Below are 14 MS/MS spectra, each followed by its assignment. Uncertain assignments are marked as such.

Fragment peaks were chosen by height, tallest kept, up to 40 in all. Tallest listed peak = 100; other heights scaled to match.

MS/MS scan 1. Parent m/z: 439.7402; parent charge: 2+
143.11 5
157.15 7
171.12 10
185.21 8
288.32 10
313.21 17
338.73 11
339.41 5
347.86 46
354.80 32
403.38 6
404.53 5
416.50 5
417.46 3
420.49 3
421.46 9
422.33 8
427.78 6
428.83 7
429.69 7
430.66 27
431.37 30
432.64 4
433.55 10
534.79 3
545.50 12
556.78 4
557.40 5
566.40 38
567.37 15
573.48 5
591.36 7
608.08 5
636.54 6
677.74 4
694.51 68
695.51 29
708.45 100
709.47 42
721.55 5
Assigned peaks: y5 = 694.51 | y5++ = 347.86 | y4 = 566.40 | y5 iso1 = 695.51 | p-H2O++ = 430.66 | b3 = 313.21 | y4 iso1 = 567.37 | y5-H2O++ = 338.73 | y2 = 288.32 | b2 = 185.21 | b5 = 591.36 | y3 = 403.38 | b5-H2O = 573.48
Rank 1: AIQYDLR
Est. probability: 98%
Mods: none
Calculated monoisotopic mass: 877.4658 Da
Error: +0.1 ppm
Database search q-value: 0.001

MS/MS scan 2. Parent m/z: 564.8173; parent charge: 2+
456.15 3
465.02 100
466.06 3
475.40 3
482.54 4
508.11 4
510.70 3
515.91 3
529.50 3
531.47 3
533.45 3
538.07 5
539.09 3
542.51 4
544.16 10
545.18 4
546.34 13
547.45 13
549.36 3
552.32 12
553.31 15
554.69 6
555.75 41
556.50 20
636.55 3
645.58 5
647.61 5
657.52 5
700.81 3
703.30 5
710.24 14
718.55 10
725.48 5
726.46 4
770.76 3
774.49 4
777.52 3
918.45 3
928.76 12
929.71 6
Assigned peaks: y9++ = 465.02 | p-H2O++ = 555.75 | y5 = 546.34 | y9 = 928.76 | y7 = 718.55 | y9 iso1 = 929.71 | b8 = 725.48 | y6 = 647.61 | b5 = 482.54 | b7-H2O = 636.55 | y5-NH3 = 529.50 | y4 = 475.40
Rank 1: LSPIATAAEQK
Est. probability: 99%
Mods: none
Calculated monoisotopic mass: 1127.6186 Da
Error: +1.2 ppm
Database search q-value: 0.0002

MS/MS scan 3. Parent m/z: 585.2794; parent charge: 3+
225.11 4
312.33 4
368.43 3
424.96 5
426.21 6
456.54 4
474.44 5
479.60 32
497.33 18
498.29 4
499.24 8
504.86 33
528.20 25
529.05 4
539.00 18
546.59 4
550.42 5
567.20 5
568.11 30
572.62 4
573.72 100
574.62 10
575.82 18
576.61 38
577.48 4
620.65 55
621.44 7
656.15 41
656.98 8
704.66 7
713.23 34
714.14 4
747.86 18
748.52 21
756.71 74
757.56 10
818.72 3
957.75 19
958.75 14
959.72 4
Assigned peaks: y13++ = 756.71 | y10++ = 620.65 | y11++ = 656.15 | y12++ = 713.23 | y13+++ = 504.86 | b5-H2O = 497.33 | y9++ = 539.00 | b4-H2O = 426.21 | y7++ = 424.96 | y8++ = 474.44 | b2-H2O = 225.11 | y6++ = 368.43
Rank 1: EISNAYEVLSDDDKR
Est. probability: 99%
Mods: none
Calculated monoisotopic mass: 1752.8166 Da
Error: -0.1 ppm
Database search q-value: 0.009

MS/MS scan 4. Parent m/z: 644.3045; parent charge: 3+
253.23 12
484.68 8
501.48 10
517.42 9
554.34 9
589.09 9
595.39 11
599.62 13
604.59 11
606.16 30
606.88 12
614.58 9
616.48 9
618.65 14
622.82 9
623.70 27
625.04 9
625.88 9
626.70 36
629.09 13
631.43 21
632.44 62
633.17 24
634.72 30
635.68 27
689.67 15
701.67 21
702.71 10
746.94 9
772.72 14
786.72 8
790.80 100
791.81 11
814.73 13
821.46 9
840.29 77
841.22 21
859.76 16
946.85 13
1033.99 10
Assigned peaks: y15++ = 790.80 | y16++ = 840.29 | y17+++ = 606.16 | y6 = 701.67 | y8 = 859.76 | y13++ = 689.67 | y7 = 772.72 | y9 = 946.85 | b2 = 253.23 | y6 iso1 = 702.71 | y4 = 501.48 | y5 = 614.58 | b5 = 554.34 | y10++ = 517.42 | y14++ = 746.94
Rank 1: DHVSDSQESSSASLEKPK
Est. probability: 99%
Mods: none
Calculated monoisotopic mass: 1929.8916 Da
Error: +0.0 ppm
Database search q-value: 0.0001

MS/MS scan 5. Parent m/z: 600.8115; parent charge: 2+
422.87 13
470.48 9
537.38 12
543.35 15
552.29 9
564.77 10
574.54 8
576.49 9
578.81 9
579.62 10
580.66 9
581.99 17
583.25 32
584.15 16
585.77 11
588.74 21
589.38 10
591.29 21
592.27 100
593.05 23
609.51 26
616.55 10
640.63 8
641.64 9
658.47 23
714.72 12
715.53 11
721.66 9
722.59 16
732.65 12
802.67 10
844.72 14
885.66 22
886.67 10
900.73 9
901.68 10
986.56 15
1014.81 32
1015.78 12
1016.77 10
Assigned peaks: p-H2O++ = 592.27 | y8 = 1014.81 | y5 = 609.51 | y7 = 885.66 | y6 = 722.59 | y8 iso1 = 1015.78 | y7 iso1 = 886.67
Rank 1: VSEYIGYLEK
Est. probability: 99%
Mods: none
Calculated monoisotopic mass: 1199.6074 Da
Error: +0.9 ppm
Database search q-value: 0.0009

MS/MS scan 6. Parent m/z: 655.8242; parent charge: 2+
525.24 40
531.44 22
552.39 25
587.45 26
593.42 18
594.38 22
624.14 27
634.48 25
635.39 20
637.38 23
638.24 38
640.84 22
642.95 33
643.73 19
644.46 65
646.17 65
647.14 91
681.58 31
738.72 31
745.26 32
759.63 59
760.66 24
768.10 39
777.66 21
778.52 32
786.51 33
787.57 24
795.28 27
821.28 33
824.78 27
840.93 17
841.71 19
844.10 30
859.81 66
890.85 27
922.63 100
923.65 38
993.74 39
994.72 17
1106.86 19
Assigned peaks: y7 = 922.63 | p-H2O++ = 647.14 | y6 = 759.63 | y8 = 993.74 | y7 iso1 = 923.65 | b5 = 552.39 | y6 iso1 = 760.66 | y4 = 531.44 | y9 = 1106.86 | y8 iso1 = 994.72
Rank 1: GM[Oxidation]LAYVEDIQR
Est. probability: 98%
Mods: oxidation on M2
Calculated monoisotopic mass: 1309.6336 Da
Error: +0.2 ppm
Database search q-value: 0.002

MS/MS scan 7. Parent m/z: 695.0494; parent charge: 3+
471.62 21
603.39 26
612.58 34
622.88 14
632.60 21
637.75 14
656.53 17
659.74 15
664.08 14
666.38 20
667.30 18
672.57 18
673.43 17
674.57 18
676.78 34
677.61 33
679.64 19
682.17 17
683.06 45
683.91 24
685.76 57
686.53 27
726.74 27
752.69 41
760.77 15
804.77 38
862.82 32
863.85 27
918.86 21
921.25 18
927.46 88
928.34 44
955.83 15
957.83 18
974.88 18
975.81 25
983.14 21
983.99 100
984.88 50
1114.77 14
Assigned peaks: b15-H2O++ = 685.76 | y8 = 752.69 | y17++ = 804.77 | y15++ = 726.74 | b14++ = 666.38
Rank 1: SFAAVGVDPAVM[Oxidation]GIGPAVAIPK
Est. probability: 60%

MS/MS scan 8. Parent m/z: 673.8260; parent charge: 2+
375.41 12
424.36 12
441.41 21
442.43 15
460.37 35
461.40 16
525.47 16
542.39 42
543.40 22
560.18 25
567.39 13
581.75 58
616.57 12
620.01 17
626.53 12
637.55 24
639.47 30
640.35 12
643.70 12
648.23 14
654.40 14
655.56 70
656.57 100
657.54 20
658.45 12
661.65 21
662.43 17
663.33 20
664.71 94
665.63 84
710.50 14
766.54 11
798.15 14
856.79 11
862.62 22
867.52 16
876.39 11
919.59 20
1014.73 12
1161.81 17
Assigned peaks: p-H2O++ = 664.71 | y9++ = 581.75 | y5 = 637.55 | y9 = 1161.81 | y7 = 867.52 | b6 = 710.50 | y8 = 1014.73 | y3 = 375.41 | y6 = 766.54
Rank 1: GQFM[Oxidation]TEYVVTR
Est. probability: 98%
Mods: oxidation on M4
Calculated monoisotopic mass: 1345.6336 Da
Error: +2.8 ppm
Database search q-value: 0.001

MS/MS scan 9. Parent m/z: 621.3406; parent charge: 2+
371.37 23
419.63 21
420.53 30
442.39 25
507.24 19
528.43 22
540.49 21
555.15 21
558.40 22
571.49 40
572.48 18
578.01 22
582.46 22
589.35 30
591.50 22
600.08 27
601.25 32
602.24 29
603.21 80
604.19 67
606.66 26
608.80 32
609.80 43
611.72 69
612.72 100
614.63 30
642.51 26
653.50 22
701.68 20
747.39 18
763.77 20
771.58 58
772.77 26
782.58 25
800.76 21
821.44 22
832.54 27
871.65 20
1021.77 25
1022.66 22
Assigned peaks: p-H2O++ = 612.72 | y7 = 771.58 | y5 = 571.49 | y7 iso1 = 772.77 | y4 = 442.39 | b7-H2O = 782.58 | y3 = 371.37 | b5 = 558.40 | b6-H2O = 653.50 | b5-H2O = 540.49 | b8 = 871.65 | y5 iso1 = 572.48
Rank 1: EVLESLEAPVR
Est. probability: 99%
Mods: none
Calculated monoisotopic mass: 1240.6663 Da
Error: +0.3 ppm
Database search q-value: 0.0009

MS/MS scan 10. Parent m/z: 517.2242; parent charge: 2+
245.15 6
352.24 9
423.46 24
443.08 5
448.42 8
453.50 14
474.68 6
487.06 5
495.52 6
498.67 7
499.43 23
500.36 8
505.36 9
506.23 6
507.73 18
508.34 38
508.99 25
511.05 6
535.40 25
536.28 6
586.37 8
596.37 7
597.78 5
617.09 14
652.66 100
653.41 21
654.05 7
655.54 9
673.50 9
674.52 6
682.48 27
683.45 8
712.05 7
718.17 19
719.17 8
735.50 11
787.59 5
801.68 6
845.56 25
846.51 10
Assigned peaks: p-H2O++ = 508.34 | y6 = 682.48 | y5 = 535.40 | y7 = 845.56 | y7++ = 423.46 | b4 = 499.43 | y7 iso1 = 846.51 | b6 = 673.50 | b3 = 352.24 | b4 iso1 = 500.36 | y6 iso1 = 683.45 | y4 = 448.42 | b5 = 586.37 | y5 iso1 = 536.28
Rank 1: GMYFSSADR
Est. probability: 99%
Mods: none
Calculated monoisotopic mass: 1032.4335 Da
Error: +0.4 ppm
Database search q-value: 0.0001

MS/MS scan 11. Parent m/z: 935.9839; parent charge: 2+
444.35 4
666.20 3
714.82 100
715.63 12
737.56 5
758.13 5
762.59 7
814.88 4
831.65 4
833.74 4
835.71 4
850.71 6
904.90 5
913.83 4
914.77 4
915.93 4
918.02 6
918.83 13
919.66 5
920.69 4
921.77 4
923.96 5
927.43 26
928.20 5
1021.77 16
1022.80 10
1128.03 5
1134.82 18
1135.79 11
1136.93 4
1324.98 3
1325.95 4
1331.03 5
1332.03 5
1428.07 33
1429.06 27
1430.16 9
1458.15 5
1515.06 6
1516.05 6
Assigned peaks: y13++ = 714.82 | y13 = 1428.07 | y13 iso1 = 1429.06 | p-H2O++ = 927.43 | y10 = 1134.82 | y9 = 1021.77 | y10 iso1 = 1135.79 | y9 iso1 = 1022.80 | y6 = 762.59 | y14 = 1515.06 | b8 = 850.71 | y14 iso1 = 1516.05 | y14++ = 758.13 | y12 = 1331.03 | b7 = 737.56 | y12 iso1 = 1332.03 | b8-NH3 = 833.74 | b4 = 444.35 | y15++ = 814.88 | y12++ = 666.20
Rank 1: QDLSPPVLSGDLETLMR
Est. probability: 90%
Mods: none
Calculated monoisotopic mass: 1869.9506 Da
Error: +1.4 ppm
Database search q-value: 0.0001

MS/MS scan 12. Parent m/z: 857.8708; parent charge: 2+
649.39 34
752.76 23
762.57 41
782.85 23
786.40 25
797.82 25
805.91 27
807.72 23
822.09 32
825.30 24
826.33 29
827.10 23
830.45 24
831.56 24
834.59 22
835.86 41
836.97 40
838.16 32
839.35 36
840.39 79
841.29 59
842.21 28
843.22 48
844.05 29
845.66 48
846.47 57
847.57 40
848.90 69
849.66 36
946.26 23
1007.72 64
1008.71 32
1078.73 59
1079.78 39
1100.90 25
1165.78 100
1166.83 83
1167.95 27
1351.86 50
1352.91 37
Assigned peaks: y10 = 1165.78 | y10 iso1 = 1166.83 | p-H2O++ = 848.90 | y8 = 1007.72 | y9 = 1078.73 | y11 = 1351.86 | y6 = 762.57 | y9 iso1 = 1079.78 | y11 iso1 = 1352.91 | y5 = 649.39 | y8 iso1 = 1008.71
Rank 1: YAEWSANMLEEDEK
Est. probability: 99%
Mods: none
Calculated monoisotopic mass: 1713.7192 Da
Error: +4.6 ppm
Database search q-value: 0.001

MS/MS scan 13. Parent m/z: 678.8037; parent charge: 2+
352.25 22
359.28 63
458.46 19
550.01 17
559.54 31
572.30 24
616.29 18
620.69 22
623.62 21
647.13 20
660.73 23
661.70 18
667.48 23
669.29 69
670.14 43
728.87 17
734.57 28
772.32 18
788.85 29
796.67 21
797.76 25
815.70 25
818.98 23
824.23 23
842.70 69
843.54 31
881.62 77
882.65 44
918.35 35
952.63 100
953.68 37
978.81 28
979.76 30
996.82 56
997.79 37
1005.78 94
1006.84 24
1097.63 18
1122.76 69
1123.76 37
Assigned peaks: y8 = 952.63 | y7 = 881.62 | y10 = 1122.76 | y7 iso1 = 882.65 | y10 iso1 = 1123.76 | y8 iso1 = 953.68 | y6 = 734.57 | b6 = 623.62 | b5-H2O = 458.46 | b10 = 1097.63
Rank 1: SM[Oxidation]GLAFDEDDLK
Est. probability: 90%
Mods: oxidation on M2
Calculated monoisotopic mass: 1355.5915 Da
Error: +1.0 ppm
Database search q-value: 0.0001

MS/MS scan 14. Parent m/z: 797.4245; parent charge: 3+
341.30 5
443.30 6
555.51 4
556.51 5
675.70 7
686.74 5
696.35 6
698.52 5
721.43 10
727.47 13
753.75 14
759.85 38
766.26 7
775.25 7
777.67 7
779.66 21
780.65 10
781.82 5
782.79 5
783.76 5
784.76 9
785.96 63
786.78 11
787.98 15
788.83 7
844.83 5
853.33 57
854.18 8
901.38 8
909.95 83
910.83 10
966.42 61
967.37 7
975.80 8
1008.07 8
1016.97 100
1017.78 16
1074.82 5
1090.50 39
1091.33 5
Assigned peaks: y18++ = 1016.97 | y16++ = 909.95 | y17++ or b17++ = 966.42 | y15++ = 853.33 | y19++ = 1090.50 | y20+++ = 759.85 | y20-H2O+++ or y20-NH3+++ = 753.75 | y19+++ = 727.47 | y19-H2O+++ or y19-NH3+++ = 721.43 | b3-H2O = 341.30
Rank 1: NPFTLINQLTDTDKTNNSLLK
Est. probability: 90%
Mods: none
Calculated monoisotopic mass: 2389.2489 Da
Error: +1.2 ppm
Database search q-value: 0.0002

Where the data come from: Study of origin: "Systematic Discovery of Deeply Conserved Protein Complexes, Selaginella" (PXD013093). Species sampled: Selaginella moellendorffii. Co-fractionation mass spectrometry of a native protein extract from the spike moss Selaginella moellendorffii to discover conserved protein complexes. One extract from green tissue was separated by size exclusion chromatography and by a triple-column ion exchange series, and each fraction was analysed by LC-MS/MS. Digestion enzyme: trypsin. Data acquired on Orbitrap Fusion Lumos. Fragment m/z values are accurate only to about 0.5.